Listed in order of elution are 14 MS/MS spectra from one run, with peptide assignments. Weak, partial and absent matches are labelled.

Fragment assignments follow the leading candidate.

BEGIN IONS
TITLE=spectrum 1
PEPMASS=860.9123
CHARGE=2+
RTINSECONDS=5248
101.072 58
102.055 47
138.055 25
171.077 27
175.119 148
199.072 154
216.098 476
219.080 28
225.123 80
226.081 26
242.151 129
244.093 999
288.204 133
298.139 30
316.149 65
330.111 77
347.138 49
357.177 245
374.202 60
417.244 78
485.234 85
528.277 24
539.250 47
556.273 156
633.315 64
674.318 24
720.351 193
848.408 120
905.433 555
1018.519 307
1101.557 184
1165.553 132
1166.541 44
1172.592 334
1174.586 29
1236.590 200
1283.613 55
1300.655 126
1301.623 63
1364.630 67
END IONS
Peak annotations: 101.072 [Q immonium]; 102.055 [E immonium]; 175.119 [y1]; 216.098 [a2]; 219.080 [AM(ox) internal]; 226.081 [b2-H2O]; 242.151 [LQ internal]; 244.093 [b2]; 288.204 [y2]; 347.138 [QAM(ox) internal]; 357.177 [b3]; 417.244 [y3]; 485.234 [b4]; 528.277 [y4-H2O]; 539.250 [b5-NH3]; 556.273 [b5]; 633.315 [y5]; 674.318 [y12-NH3++]; 720.351 [y6]; 848.408 [y7]; 905.433 [y8]; 1018.519 [y9]; 1101.557 [y10-CH4SO]; 1165.553 [y10]; 1172.592 [y11-CH4SO]; 1236.590 [y11]; 1300.655 [y12-CH4SO]
Interpretation: (cam)-GELQAM(ox)LGQSSEELR (45%) or GE(cam)LQAM(ox)LGQSSEELR (25%)
Measured neutral mass: 1719.810 Da

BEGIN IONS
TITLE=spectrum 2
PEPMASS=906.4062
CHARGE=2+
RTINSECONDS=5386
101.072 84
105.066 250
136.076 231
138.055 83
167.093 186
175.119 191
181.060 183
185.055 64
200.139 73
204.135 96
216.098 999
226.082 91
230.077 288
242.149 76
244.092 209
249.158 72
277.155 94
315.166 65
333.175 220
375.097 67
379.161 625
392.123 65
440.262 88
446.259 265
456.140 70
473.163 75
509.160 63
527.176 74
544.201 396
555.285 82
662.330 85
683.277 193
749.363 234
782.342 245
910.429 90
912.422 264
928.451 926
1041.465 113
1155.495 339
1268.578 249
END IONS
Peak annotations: 136.076 [Y immonium]; 230.077 [b2]; 315.166 [y2-H2O]; 333.175 [y2]; 446.259 [y3]; 456.140 [b4-NH3]; 473.163 [b4]; 527.176 [b5-NH3]; 544.201 [b5]; 662.330 [y5]; 749.363 [y6]; 912.422 [y7]; 1041.465 [y8]; 1155.495 [y9]; 1268.578 [y10]
Interpretation: DNENAINEYSSELE(cam)K (55%) or DNENAINEYSSELEK(cam) (20%)
Measured neutral mass: 1810.798 Da

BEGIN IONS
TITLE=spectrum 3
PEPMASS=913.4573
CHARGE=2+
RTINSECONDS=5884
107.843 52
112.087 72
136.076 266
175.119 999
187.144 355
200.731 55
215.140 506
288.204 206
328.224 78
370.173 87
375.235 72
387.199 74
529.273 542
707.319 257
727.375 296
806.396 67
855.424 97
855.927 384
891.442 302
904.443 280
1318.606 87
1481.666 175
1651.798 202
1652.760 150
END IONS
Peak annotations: 112.087 [R-NH3 immonium]; 136.076 [Y immonium]; 175.119 [y1]; 187.144 [a2]; 215.140 [b2]; 328.224 [b3]; 370.173 [y3-NH3]; 387.199 [y3]; 529.273 [y10++]; 727.375 [y7]; 806.396 [y14++]; 1318.606 [y12-NH3]; 1481.666 [y13-NH3]; 1651.798 [b15]
Interpretation: TIIYYDSSRPSGVPDR (90%)
PTMs: none
Mass error: -0.3 ppm
Share of listed intensity explained: 67%
Backbone bonds with an ion: 6 of 15
Measured neutral mass: 1824.900 Da
Order taken from the database: T1-I2, Y4-D6, S7-R9, P10-V13, P14-D15

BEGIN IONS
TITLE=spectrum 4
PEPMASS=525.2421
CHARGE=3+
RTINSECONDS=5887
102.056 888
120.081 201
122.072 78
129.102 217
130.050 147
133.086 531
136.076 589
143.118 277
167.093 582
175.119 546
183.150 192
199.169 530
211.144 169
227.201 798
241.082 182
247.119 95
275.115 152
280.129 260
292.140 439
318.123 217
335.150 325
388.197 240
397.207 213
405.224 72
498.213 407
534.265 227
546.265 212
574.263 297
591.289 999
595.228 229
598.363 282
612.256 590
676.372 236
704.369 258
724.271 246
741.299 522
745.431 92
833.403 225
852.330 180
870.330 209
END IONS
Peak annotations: 102.056 [E immonium]; 136.076 [Y immonium]; 167.093 [a1]; 175.119 [y1]; 183.150 [PL-CO internal]; 211.144 [PL internal]; 292.140 [b2]; 318.123 [y2-NH3]; 335.150 [y2]; 397.207 [PLEG internal]; 405.224 [b3]; 498.213 [y3]; 534.265 [b4]; 591.289 [b5]; 595.228 [y4-NH3]; 612.256 [y4]; 676.372 [a6]; 704.369 [b6]; 724.271 [y5-NH3]; 741.299 [y5]; 852.330 [y6-H2O]; 870.330 [y6]
Interpretation: H(cam)PLEGLEENYC(cam)R (70%)
Measured neutral mass: 1572.704 Da

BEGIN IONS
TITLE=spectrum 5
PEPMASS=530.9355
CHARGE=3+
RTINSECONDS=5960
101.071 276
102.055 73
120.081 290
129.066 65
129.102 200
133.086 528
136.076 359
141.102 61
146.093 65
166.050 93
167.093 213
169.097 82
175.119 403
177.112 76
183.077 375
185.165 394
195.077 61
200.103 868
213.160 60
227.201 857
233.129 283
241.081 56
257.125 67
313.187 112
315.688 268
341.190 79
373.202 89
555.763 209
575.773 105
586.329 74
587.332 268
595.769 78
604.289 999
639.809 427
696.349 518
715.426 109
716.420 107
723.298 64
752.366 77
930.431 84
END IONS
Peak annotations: 101.071 [Q immonium]; 136.076 [Y immonium]; 141.102 [AP-CO internal]; 169.097 [AP internal]; 175.119 [y1]; 183.077 [b2-NH3]; 200.103 [b2]; 313.187 [b3]; 315.688 [y4++]; 373.202 [y5++]; 555.763 [y8++]; 604.289 [y9++]; 639.809 [y10++]; 696.349 [y11++]; 930.431 [y7-NH3]
Interpretation: AQLAPYSDDLRE(cam)R (70%)
Measured neutral mass: 1589.785 Da

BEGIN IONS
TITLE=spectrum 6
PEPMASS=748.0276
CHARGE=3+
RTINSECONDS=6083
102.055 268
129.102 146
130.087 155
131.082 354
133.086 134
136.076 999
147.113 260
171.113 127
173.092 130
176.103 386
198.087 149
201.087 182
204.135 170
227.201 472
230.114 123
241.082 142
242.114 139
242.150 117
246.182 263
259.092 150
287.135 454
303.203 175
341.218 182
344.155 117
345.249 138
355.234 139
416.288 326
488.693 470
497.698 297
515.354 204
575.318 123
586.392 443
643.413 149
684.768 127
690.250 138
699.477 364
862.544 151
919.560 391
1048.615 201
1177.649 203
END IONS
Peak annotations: 102.055 [E immonium]; 129.102 [y1-H2O]; 130.087 [y1-NH3]; 131.082 [a1]; 136.076 [Y immonium]; 147.113 [y1]; 171.113 [AV internal]; 173.092 [TA internal]; 201.087 [AE internal]; 241.082 [EE-H2O internal]; 242.150 [AVA internal]; 246.182 [y2]; 259.092 [EE internal]; 287.135 [b2]; 341.218 [AVAV internal]; 344.155 [b3]; 345.249 [y3]; 355.234 [LAVA internal]; 416.288 [y4]; 515.354 [y5]; 586.392 [y6]; 699.477 [y7]; 862.544 [y8]; 919.560 [y9]; 1048.615 [y10]; 1177.649 [y11]
Interpretation: (cam)-TQGSTC(cam)SNTAEEGYLAVAVVK (55%)
Measured neutral mass: 2241.061 Da

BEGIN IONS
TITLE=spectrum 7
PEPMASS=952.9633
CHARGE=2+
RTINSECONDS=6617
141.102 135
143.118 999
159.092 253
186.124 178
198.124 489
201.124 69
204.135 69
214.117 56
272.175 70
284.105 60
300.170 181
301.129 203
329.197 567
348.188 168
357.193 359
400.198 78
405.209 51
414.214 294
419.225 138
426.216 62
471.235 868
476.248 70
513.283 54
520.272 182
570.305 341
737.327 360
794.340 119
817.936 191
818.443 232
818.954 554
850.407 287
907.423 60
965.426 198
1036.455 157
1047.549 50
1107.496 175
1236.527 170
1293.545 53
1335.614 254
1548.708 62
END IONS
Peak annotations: 143.118 [a1]; 159.092 [W immonium]; 186.124 [y2-H2O]; 204.135 [y2]; 214.117 [NV internal]; 301.129 [WN internal]; 329.197 [a2]; 348.188 [y4]; 357.193 [b2]; 400.198 [WNV internal]; 419.225 [y5]; 471.235 [b3]; 520.272 [y6]; 570.305 [b4]; 737.327 [y8]; 850.407 [y9]; 965.426 [y10]; 1036.455 [y11]; 1107.496 [y12]; 1335.614 [y14]; 1548.708 [y16]
Interpretation: (cam)-IWNVVEAADIGC(cam)TAGSGK (70%)
Measured neutral mass: 1903.912 Da

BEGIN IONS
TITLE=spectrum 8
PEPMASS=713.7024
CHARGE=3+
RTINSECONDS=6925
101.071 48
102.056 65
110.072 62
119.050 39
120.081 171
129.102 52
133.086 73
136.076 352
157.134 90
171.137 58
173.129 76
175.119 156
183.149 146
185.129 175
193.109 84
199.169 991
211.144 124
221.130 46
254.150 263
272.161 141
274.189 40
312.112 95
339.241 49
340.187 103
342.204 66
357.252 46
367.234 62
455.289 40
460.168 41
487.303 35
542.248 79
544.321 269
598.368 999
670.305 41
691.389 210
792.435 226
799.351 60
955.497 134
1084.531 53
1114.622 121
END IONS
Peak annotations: 101.071 [Q immonium]; 102.056 [E immonium]; 120.081 [F immonium]; 136.076 [Y immonium]; 157.134 [a2]; 175.119 [y1]; 185.129 [b2]; 254.150 [b3-H2O]; 272.161 [b3]; 274.189 [y2]; 340.187 [PLE internal]; 367.234 [b4-H2O]; 460.168 [ESDQ internal]; 487.303 [y4]; 542.248 [PLESD internal]; 544.321 [y5]; 670.305 [PLESDQ internal]; 691.389 [y6]; 792.435 [y7]; 955.497 [y8]; 1084.531 [y9]
Interpretation: LASIPLESDQEYTFGNVVR with an M+1 precursor (99%)
PTMs: none
Share of listed intensity explained: 46%
Backbone bonds with an ion: 10 of 18
Measured neutral mass: 2138.085 Da (M+1 peak)
Order taken from the database: L1-A2, I4-Q10, N16-V17

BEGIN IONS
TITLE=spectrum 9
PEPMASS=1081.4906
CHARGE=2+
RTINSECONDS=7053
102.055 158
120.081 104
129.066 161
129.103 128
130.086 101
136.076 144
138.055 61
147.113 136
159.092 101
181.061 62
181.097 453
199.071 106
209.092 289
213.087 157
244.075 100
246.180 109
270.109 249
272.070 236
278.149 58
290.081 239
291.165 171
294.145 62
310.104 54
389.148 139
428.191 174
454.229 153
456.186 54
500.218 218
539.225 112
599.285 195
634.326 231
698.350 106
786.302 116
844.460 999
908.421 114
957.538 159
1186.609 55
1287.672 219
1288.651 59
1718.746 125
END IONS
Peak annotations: 102.055 [a1]; 129.103 [y1-H2O]; 130.086 [y1-NH3]; 147.113 [y1]; 159.092 [W immonium]; 213.087 [PD internal]; 246.180 [y2]; 270.109 [PDG internal]; 272.070 [b2-H2O]; 290.081 [b2]; 389.148 [C(cam)EV internal]; 456.186 [PDGW internal]; 500.218 [PIC(cam)E internal]; 599.285 [PIC(cam)EV internal]; 634.326 [y5]; 698.350 [PIC(cam)EVV internal]; 844.460 [y7]; 957.538 [y8]; 1186.609 [y10]; 1287.672 [y11]
Interpretation: EC(cam)EPDGWTNDIPIC(cam)EVVK with an M+1 precursor (90%)
PTMs: carbamidomethylation on C2 and carbamidomethylation on C14
Share of listed intensity explained: 60%
Backbone bonds with an ion: 8 of 17
Measured neutral mass: 2160.967 Da (M+1 peak)
Order taken from the database: E1-C2, E3-W7, N9-D10, P12-I13, C14-V16

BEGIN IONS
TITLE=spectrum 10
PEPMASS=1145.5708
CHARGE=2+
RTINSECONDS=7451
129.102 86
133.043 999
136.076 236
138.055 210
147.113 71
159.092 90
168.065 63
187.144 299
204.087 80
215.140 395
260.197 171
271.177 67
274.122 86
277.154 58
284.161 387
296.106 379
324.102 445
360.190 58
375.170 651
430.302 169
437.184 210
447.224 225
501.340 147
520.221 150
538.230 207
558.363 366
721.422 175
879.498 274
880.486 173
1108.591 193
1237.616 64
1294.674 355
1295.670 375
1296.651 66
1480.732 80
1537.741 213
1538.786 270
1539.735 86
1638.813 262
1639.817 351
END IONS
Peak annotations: 129.102 [y1-H2O]; 133.043 [C(cam) immonium]; 136.076 [Y immonium]; 147.113 [y1]; 159.092 [W immonium]; 187.144 [a2]; 215.140 [b2]; 260.197 [y2]; 274.122 [LC(cam) internal]; 277.154 [YI internal]; 296.106 [C(cam)Y-CO internal]; 324.102 [C(cam)Y internal]; 375.170 [b3]; 430.302 [y4]; 437.184 [LC(cam)Y internal]; 501.340 [y5]; 520.221 [b4-H2O]; 538.230 [b4]; 558.363 [y6]; 721.422 [y7]; 879.498 [y9]; 1108.591 [y11]; 1294.674 [y13]; 1295.670 [y13 iso1]; 1480.732 [y14]; 1537.741 [y15]; 1638.813 [y16]; 1639.817 [y16 iso1]
Interpretation: TLC(cam)YITGWGETQGTYGAGLLK with an M+1 precursor (99%)
PTMs: carbamidomethylation on C3
Share of listed intensity explained: 81%
Backbone bonds with an ion: 15 of 20
Measured neutral mass: 2289.127 Da (M+1 peak)
Order taken from the database: T1-L2, G9-E10, T11-Q12, G13-T14, G18-L19

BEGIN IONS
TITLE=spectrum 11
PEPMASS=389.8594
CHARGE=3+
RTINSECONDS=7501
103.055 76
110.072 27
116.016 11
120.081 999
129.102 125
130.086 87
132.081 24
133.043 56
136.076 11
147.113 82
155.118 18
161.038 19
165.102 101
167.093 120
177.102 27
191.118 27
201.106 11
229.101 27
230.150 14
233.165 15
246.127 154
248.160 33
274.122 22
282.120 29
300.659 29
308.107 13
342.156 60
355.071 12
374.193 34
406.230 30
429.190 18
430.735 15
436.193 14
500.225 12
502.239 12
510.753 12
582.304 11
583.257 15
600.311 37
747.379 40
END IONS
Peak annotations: 110.072 [H immonium]; 120.081 [F immonium]; 129.102 [y1-H2O]; 130.086 [y1-NH3]; 133.043 [C(cam) immonium]; 147.113 [y1]; 230.150 [y2-H2O]; 246.127 [C(cam)L-CO internal]; 248.160 [y2]; 274.122 [C(cam)L internal]; 282.120 [H(cam)S internal]; 300.659 [y5++]; 308.107 [b2]; 342.156 [FH(cam) internal]; 374.193 [y6++]; 406.230 [y4]; 429.190 [FH(cam)S internal]; 430.735 [y7++]; 500.225 [FH(cam)SA internal]; 502.239 [y8-NH3++]; 510.753 [y8++]; 582.304 [y5-H2O]; 600.311 [y5]; 747.379 [y6]
Interpretation: FC(cam)LFH(cam)SATK (90%)
PTMs: carbamidomethylation on C2 and carbamidomethylation on H5
Mass error: +1.8 ppm
Share of listed intensity explained: 79%
Backbone bonds with an ion: 7 of 8
Measured neutral mass: 1166.556 Da
Order taken from the database: S6-A7

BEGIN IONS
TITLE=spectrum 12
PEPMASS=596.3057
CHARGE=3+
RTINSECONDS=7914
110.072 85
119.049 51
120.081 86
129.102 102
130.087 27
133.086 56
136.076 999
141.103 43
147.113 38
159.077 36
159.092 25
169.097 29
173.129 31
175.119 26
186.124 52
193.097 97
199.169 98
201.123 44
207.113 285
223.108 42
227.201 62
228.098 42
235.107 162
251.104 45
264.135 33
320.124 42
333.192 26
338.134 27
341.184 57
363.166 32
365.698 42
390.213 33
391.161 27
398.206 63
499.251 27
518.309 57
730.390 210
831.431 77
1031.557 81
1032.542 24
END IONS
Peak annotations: 129.102 [y1-H2O]; 130.087 [y1-NH3]; 136.076 [Y immonium]; 147.113 [y1]; 159.077 [AS internal]; 159.092 [W immonium]; 173.129 [LS-CO internal]; 201.123 [LS internal]; 207.113 [a2]; 223.108 [SY-CO internal]; 235.107 [b2]; 251.104 [SY internal]; 320.124 [SSY-H2O internal]; 333.192 [y2]; 338.134 [SSY internal]; 365.698 [y5++]; 398.206 [PDK(cam) internal]; 499.251 [TPDK(cam) internal]; 518.309 [y3]; 730.390 [y5]; 831.431 [y6]; 1031.557 [y8]
Interpretation: YAASSYLSLTPDK(cam)WK (70%) or YAASSYLSLTPD(cam)KWK (5%)
Measured neutral mass: 1785.895 Da

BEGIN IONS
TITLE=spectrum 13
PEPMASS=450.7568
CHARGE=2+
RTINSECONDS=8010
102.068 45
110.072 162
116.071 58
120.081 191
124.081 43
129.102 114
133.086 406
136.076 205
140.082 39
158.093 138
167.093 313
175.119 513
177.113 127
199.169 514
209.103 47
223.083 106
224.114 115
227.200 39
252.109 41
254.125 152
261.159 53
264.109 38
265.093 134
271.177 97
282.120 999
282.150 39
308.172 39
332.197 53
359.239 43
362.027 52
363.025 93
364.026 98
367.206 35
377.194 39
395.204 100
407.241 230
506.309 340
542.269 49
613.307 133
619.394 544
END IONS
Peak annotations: 110.072 [H immonium]; 120.081 [F immonium]; 158.093 [y1-NH3]; 175.119 [y1]; 254.125 [a2]; 261.159 [LF internal]; 264.109 [b2-H2O]; 271.177 [y2-NH3]; 282.120 [b2]; 308.172 [H(cam)L internal]; 332.197 [LFA internal]; 359.239 [y3]; 367.206 [a3]; 377.194 [b3-H2O]; 395.204 [b3]; 407.241 [y6++]; 506.309 [y4]; 542.269 [b4]; 613.307 [b5]; 619.394 [y5]
Interpretation: SH(cam)LFALR (75%)
Measured neutral mass: 899.499 Da

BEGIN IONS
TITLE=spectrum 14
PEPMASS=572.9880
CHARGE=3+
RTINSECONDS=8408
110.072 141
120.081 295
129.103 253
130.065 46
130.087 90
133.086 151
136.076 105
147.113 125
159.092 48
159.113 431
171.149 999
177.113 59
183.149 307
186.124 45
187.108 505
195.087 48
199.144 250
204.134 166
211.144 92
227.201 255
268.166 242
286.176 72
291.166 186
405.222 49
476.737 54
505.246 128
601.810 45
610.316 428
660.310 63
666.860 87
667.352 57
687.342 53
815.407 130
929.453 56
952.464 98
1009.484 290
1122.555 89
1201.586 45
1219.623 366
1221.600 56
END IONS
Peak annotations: 110.072 [H immonium]; 129.103 [y1-H2O]; 130.087 [y1-NH3]; 147.113 [y1]; 159.092 [W immonium]; 171.149 [a2]; 183.149 [LP-CO internal]; 186.124 [y2-H2O]; 187.108 [y2-NH3]; 195.087 [GH internal]; 199.144 [b2]; 204.134 [y2]; 211.144 [LP internal]; 268.166 [b3-H2O]; 286.176 [b3]; 291.166 [y3]; 405.222 [PIGH internal]; 476.737 [y8++]; 505.246 [y9++]; 610.316 [y11++]; 666.860 [y12++]; 687.342 [y6]; 815.407 [y7]; 952.464 [y8]; 1009.484 [y9]; 1219.623 [y11]
Interpretation: VVSVLPIGHQD(-h2o)WLSGK (85%)
PTMs: dehydration on D11
Mass error: +3.7 ppm
Share of listed intensity explained: 75%
Backbone bonds with an ion: 11 of 15
Measured neutral mass: 1715.942 Da
Order taken from the database: P6-I7, D11-L13

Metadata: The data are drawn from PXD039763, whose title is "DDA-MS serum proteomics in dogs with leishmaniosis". The specimen is from Canis lupus familiaris. Sample details: material: serum; extract: SCX elution 100 mM NH4HCO3. The digesting enzyme was trypsin. The mass spectrometer was Q Exactive.